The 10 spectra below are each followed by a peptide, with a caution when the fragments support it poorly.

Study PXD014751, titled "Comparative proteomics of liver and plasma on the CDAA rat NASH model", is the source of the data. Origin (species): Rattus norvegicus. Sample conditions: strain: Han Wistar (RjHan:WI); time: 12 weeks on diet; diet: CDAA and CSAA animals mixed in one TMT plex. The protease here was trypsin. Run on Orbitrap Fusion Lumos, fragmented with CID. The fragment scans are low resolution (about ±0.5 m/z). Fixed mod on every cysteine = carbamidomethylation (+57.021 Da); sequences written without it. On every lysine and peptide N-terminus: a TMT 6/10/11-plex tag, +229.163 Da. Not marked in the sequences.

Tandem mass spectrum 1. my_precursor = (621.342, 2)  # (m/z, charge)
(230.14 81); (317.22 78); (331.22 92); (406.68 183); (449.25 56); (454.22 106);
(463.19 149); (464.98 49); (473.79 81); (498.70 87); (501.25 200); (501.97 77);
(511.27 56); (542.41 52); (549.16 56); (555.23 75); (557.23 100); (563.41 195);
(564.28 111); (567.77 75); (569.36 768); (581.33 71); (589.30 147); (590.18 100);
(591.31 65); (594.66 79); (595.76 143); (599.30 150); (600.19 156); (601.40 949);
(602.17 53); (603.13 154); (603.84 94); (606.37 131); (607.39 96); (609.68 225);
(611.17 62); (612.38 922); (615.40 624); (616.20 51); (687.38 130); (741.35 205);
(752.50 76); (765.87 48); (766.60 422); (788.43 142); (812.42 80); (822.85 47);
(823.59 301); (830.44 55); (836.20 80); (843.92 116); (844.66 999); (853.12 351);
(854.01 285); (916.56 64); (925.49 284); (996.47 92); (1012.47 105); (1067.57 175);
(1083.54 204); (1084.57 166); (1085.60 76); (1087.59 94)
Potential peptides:
* SHTGEAIAAR	0.99
Calculated monoisotopic mass: 1240.6727 Da
Matched intensity: 16%
Protein match: Bcl2-like 13 (Bcl2l13, A0A8I6ABQ2)
Taxon: Rattus norvegicus
Peak annotations:
y9 or b7: 925.49
b5: 741.35
y5: 501.25
b6²⁺: 406.68
b9: 1067.57
y9²⁺ or b7²⁺: 463.19
y8: 788.43
y7: 687.38
b2: 454.22
b8: 996.47
b6: 812.42
b3: 555.23

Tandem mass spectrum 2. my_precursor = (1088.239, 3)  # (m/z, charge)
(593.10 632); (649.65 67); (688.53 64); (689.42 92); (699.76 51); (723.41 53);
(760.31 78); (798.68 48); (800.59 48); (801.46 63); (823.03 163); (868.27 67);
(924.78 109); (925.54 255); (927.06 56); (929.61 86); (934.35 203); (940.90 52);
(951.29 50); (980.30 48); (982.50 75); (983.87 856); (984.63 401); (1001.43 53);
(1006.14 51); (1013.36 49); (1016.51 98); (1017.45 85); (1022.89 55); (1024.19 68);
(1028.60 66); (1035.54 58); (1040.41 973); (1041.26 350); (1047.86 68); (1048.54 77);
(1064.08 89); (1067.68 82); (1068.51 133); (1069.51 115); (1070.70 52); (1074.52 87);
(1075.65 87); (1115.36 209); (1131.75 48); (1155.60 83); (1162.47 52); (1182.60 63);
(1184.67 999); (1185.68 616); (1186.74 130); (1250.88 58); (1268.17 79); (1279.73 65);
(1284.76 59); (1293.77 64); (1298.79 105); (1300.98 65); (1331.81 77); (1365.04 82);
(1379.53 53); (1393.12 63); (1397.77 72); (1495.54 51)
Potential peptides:
* GELLSSLDSFLDCSLVLPPTEAPSEK	0.90
Calculated monoisotopic mass: 3261.7096 Da
Matched intensity: 49%
Peak annotations:
y9: 1184.67
b17²⁺: 1040.41
b16²⁺: 983.87
y9²⁺: 593.10
y9+i: 1185.68
b15²⁺: 934.35
y4: 689.42
b7: 929.61
y10-H2O: 1279.73
b9: 1131.75

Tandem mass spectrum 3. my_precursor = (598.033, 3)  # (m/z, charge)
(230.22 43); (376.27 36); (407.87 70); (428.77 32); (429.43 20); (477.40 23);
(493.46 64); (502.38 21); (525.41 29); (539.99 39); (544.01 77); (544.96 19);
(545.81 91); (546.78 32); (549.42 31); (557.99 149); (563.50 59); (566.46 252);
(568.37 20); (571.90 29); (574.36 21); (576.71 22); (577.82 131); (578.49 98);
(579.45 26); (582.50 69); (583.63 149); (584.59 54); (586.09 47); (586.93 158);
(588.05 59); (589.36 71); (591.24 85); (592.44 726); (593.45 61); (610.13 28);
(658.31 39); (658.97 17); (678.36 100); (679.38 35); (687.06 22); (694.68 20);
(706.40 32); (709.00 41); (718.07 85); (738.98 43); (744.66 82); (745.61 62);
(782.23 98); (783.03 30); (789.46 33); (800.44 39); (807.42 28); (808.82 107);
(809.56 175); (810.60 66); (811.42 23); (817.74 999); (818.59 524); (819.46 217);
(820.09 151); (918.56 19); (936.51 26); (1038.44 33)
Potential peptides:
* KIREESNTK	0.99
Calculated monoisotopic mass: 1791.0823 Da
Matched intensity: 10%
Protein match: Vigilin (Hdlbp, Q9Z1A6)
Taxon: Rattus norvegicus
Peak annotations:
b5²⁺: 557.99
y4: 678.36
y3: 591.24
b4²⁺: 493.46
b8²⁺: 709.00
b7²⁺: 658.31
y1: 376.27
y4+i: 679.38
y5: 807.42
y6: 936.51
y2: 477.40

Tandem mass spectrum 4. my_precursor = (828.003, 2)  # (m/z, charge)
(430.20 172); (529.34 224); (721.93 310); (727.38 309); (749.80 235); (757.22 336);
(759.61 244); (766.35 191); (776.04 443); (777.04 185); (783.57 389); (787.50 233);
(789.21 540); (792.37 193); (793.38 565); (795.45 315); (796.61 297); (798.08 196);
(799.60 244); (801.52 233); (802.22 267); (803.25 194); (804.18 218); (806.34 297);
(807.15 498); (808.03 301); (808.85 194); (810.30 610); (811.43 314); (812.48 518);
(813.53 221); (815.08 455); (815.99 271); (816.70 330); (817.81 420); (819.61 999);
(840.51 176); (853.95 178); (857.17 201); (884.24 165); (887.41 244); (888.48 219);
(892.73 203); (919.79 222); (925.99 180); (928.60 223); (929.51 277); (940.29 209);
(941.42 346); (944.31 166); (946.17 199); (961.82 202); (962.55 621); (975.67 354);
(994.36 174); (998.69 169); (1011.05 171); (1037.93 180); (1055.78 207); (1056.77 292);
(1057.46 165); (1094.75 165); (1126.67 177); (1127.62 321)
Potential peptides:
* SLVANTLPLLQTR	0.90
Calculated monoisotopic mass: 1653.9980 Da
Matched intensity: 9%
Peak annotations:
y8: 941.42
y6: 727.38
b3: 529.34
b7: 928.60
y10: 1126.67
y7: 840.51
b2: 430.20

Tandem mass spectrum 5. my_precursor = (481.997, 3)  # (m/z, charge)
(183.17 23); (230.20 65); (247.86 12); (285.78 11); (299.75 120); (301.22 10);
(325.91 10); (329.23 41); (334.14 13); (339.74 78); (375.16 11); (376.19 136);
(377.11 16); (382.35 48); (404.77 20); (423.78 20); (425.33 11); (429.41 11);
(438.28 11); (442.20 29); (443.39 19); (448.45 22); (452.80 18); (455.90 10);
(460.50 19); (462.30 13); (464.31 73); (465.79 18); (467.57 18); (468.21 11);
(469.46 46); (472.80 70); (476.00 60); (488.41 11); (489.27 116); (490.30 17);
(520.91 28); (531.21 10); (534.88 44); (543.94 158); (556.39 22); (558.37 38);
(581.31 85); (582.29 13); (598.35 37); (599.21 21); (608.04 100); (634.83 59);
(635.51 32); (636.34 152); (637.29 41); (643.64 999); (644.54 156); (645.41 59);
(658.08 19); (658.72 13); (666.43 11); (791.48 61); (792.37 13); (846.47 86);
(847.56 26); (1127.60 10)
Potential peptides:
* VIRPIFLK	0.50
* VIRPLFLK	0.50
I/L variants: identical fragment masses.
Peak annotations under the best match:
y3: 636.34
y1: 376.19
b3²⁺: 299.75
y2: 489.27
y5: 846.47
b3-NH3: 581.31
b5-NH3: 791.48
precursor-H2O³⁺: 476.00
b7²⁺: 534.88
y3+i: 637.29
b1: 329.23
y7²⁺: 558.37
b3: 598.35
b2: 442.20
y5+i: 847.56
b5²⁺: 404.77
y2+i: 490.30
y1+i: 377.11
b3-NH3+i: 582.29
b5-NH3+i: 792.37

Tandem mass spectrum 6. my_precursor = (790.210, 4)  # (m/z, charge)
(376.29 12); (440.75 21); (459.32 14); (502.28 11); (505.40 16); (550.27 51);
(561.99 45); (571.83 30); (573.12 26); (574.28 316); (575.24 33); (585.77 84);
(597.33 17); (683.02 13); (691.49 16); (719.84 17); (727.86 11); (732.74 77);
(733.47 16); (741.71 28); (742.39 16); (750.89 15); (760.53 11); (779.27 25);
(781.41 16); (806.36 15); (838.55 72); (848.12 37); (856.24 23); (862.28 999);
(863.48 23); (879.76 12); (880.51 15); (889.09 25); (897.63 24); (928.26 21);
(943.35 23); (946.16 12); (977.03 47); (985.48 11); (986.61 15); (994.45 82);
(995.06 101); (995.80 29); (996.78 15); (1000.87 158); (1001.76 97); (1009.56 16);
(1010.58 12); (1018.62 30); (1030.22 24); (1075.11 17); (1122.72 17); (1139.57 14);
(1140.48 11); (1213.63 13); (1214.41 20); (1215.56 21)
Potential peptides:
* TQDPAKAPNTPDVLEIEFKK	0.99
Calculated monoisotopic mass: 3156.8206 Da
Matched intensity: 62%
Protein match: Argininosuccinate synthase (Ass1, P09034)
Taxon: Rattus norvegicus
Peak annotations:
y17³⁺: 862.28
b3: 574.28
y13²⁺: 995.06
b7²⁺: 585.77
y10²⁺: 838.55
b6²⁺: 550.27
y5²⁺: 561.99
b12²⁺: 848.12
b3+i: 575.24
b15²⁺: 1018.62
b13²⁺: 897.63
y14²⁺: 1030.22
y19³⁺: 943.35
y3²⁺: 440.75

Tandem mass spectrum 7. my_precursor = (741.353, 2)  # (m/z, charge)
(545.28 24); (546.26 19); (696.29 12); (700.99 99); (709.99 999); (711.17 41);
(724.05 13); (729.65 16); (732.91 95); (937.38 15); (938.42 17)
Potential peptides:
* CREM(ox)DEQIR	0.90
Calculated monoisotopic mass: 1480.6965 Da
Matched intensity: 3%
Protein match: Tropomyosin alpha-3 chain (Tpm3, Q63610)
Taxon: Rattus norvegicus
Peak annotations:
y4: 545.28
b5: 937.38

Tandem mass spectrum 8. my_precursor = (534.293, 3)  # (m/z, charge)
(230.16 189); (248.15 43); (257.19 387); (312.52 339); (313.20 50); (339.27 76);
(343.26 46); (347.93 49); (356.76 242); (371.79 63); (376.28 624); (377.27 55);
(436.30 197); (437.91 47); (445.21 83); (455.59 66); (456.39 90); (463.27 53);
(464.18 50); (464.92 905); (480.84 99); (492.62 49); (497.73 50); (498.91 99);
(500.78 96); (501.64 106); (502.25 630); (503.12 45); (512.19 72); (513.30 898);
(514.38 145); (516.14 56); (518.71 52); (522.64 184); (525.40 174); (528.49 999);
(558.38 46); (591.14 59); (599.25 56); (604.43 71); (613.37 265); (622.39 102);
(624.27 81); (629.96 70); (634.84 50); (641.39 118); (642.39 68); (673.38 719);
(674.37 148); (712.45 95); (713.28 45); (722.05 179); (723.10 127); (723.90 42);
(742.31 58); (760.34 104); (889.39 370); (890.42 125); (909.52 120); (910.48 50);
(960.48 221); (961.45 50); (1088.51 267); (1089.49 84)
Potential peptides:
* LSQDSEAQHK	0.99
Calculated monoisotopic mass: 1599.8622 Da
Matched intensity: 69%
Protein match: Early endosome antigen 1 (Eea1, A0A8I6AIN6)
Taxon: Rattus norvegicus
Peak annotations:
precursor-H2O³⁺: 528.49
y6²⁺: 464.92
y2: 513.30
b4: 673.38
y1: 376.28
y2²⁺: 257.19
b6: 889.39
b8: 1088.51
b9²⁺: 613.37
y4²⁺: 356.76
b7: 960.48
b6-H2O²⁺: 436.30
y7²⁺: 522.64
b4+i: 674.37
y2+i: 514.38
b6+i: 890.42
y3: 641.39
b5: 760.34
b7²⁺: 480.84
y4: 712.45
b8+i: 1089.49
b6²⁺: 445.21
b9-H2O²⁺: 604.43
y9²⁺: 629.96
b5-H2O²⁺: 371.79
y1+i: 377.27
b7+i: 961.45
b3: 558.38
b1: 343.26
y4+i: 713.28

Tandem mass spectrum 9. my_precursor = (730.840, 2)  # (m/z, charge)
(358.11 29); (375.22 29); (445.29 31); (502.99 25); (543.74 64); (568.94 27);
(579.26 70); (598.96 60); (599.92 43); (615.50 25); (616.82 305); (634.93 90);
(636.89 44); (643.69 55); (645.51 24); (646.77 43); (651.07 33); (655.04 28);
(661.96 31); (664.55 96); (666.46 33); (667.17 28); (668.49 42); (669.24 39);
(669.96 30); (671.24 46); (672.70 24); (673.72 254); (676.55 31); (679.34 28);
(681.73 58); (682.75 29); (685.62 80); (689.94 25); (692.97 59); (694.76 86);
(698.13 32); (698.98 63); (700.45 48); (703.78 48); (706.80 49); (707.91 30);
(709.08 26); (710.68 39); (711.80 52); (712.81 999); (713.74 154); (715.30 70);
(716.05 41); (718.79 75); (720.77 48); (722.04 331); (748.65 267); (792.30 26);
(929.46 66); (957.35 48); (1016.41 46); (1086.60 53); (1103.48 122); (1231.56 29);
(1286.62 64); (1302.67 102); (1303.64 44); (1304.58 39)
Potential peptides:
* QSSHCQEAER	0.99
Calculated monoisotopic mass: 1459.6677 Da
Matched intensity: 16%
Peak annotations:
precursor-H2O²⁺: 722.04
y9: 1103.48
b9-H2O²⁺: 634.93
b9: 1286.62
b6: 957.35
y8: 1016.41
b2: 445.29
y3: 375.22
y6: 792.30

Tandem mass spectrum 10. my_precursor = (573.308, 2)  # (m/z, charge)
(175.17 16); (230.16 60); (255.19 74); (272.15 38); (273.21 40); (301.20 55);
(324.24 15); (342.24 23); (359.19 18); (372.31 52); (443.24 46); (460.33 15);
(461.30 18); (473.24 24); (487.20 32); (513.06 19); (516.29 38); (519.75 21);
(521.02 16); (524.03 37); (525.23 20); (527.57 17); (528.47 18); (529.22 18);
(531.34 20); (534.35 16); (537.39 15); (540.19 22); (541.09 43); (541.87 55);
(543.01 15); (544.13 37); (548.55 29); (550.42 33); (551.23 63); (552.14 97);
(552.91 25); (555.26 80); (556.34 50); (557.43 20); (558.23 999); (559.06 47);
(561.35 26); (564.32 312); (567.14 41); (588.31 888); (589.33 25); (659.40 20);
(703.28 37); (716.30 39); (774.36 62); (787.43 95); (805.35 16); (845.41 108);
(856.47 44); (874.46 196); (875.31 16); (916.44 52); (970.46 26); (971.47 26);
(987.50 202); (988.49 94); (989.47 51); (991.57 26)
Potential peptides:
* AAADTGASPR	0.99
Calculated monoisotopic mass: 1144.6039 Da
Matched intensity: 69%
Protein match: peptidylprolyl isomerase (Fkbp15, A0A8I6A7U0)
Taxon: Rattus norvegicus
Peak annotations:
b4: 558.23
y6: 588.31
precursor-H2O²⁺: 564.32
b8: 874.46
y9: 845.41
b7: 787.43
y2-NH3: 255.19
y8: 774.36
b1: 301.20
b2: 372.31
b4+i: 559.06
b3: 443.24
b8-H2O: 856.47
a1: 273.21
b6: 716.30
y2: 272.15
y7: 703.28
y5: 487.20
b9: 971.47
y6+i: 589.33
y3-NH3: 342.24
b5: 659.40
y3: 359.19
y1: 175.17
b8+i: 875.31